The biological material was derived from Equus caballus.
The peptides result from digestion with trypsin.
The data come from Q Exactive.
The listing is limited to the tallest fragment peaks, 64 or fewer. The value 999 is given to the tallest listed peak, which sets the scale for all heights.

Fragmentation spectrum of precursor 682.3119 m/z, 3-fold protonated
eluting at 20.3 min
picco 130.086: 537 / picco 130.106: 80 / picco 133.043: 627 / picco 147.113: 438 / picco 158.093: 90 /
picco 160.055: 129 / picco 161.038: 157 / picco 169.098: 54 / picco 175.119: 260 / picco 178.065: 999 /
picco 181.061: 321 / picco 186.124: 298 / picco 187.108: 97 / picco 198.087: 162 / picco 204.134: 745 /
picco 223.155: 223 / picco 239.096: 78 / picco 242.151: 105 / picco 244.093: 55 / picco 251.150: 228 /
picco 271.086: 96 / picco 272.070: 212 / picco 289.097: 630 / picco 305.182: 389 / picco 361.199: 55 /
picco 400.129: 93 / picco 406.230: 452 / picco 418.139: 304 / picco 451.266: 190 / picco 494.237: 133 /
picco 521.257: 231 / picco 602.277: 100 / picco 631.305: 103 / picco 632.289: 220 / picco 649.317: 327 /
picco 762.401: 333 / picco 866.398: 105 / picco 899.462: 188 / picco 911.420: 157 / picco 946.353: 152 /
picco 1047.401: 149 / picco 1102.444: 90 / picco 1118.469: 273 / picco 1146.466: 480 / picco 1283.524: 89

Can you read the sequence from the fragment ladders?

Given a precursor m/z of 682.3119 and a charge of 3+, the neutral mass equals 2043.914 Da.

y series (read from the C-terminus; start 19.018, water plus a proton):
y1 147.113: +128.095 = K
y2 204.134: +57.021 = G
y3 305.182: +101.048 = T
y4 406.230: +101.048 = T
y5 521.257: +115.027 = D
y6 649.317: +128.060 = Q
y7 762.401: +113.084 = L/I
y8 899.462: +137.061 = H
MH+ exceeds the last y ion by 1145.46, corresponding to residues left unassigned

The b series is read from the N-terminus and starts from a proton (1.007):
b2 289.097: +288.090 = a gap that fits C(+57.02) + Q (order open)
b3 418.139: +129.042 = E
b ion 946.353: +528.214 = residues left unassigned
b ion 1047.401: +101.048 = T
b ion 1146.466: +99.065 = V
b ion 1283.524: +137.058 = H

So far the sequence reads [288.090]E[528.214]TVHLQDTTGK, with masses in place of the unread parts. Leu and Ile weigh the same, so both are written L.

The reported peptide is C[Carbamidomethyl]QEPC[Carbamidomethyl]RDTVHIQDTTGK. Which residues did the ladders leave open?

288.090: C[Carbamidomethyl]Q, 288.089 by calculation
528.214: PC[Carbamidomethyl]RD, 528.211 by calculation
Total: 2043.910 Da calculated, 2043.914 Da from the precursor.

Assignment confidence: very high, 99%
Peak assignments: {"147.11": "y1", "204.13": "y2", "305.18": "y3", "406.23": "y4", "521.26": "y5", "649.32": "y6", "762.40": "y7", "899.46": "y8", "289.10": "b2", "418.14": "b3", "946.35": "b7", "1047.40": "b8", "1146.47": "b9", "1283.52": "b10", "130.09": "y1-NH3", "186.12": "y2-H2O", "187.11": "y2-NH3", "631.31": "y6-H2O", "632.29": "y6-NH3", "271.09": "b2-H2O", "272.07": "b2-NH3", "400.13": "b3-H2O", "133.04": "a1", "1118.47": "a9", "223.16": "int(HI-CO)", "242.15": "int(IQ)", "244.09": "int(QD)", "251.15": "int(HI)", "451.27": "int(TVHI)", "494.24": "int(HIQD)"}